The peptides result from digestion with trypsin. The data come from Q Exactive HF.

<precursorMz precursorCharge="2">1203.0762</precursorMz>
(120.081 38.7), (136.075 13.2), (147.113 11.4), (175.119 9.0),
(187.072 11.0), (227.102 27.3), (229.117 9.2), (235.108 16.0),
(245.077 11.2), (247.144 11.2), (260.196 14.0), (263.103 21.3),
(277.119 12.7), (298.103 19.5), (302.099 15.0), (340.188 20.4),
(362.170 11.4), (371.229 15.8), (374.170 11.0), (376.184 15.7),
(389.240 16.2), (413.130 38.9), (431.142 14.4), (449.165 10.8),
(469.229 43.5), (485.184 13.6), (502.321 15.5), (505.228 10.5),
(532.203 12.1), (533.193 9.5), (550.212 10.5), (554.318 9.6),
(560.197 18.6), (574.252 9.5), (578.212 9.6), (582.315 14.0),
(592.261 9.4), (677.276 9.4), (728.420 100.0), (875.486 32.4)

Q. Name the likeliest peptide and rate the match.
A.
  EGEDFVYSVEFEVFPEIELK [0.99]

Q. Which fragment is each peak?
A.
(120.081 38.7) imm F, (136.075 13.2) imm Y, (147.113 11.4) y1, (175.119 9.0) ?,
(187.072 11.0) b2, (227.102 27.3) internal PE, (229.117 9.2) internal VE, (235.108 16.0) internal DF-CO,
(245.077 11.2) internal ED, (247.144 11.2) internal FV, (260.196 14.0) y2, (263.103 21.3) internal DF,
(277.119 12.7) internal EF, (298.103 19.5) b3-H2O, (302.099 15.0) internal GED, (340.188 20.4) internal PEI,
(362.170 11.4) internal DFV, (371.229 15.8) y3-H2O, (374.170 11.0) internal FPE, (376.184 15.7) internal VEF,
(389.240 16.2) y3, (413.130 38.9) b4-H2O, (431.142 14.4) b4, (449.165 10.8) internal GEDF,
(469.229 43.5) internal PEIE, (485.184 13.6) ?, (502.321 15.5) y4, (505.228 10.5) internal VEFE,
(532.203 12.1) ?, (533.193 9.5) ?, (550.212 10.5) a5, (554.318 9.6) ?,
(560.197 18.6) b5-H2O, (574.252 9.5) ?, (578.212 9.6) b5, (582.315 14.0) internal PEIEL,
(592.261 9.4) ?, (677.276 9.4) b6, (728.420 100.0) y6, (875.486 32.4) y7

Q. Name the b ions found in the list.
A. b2, b4, b5 and b6.

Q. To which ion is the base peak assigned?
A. Peak m/z 728.420 -> y6: the last 6 residues (PEIELK), charge 1+.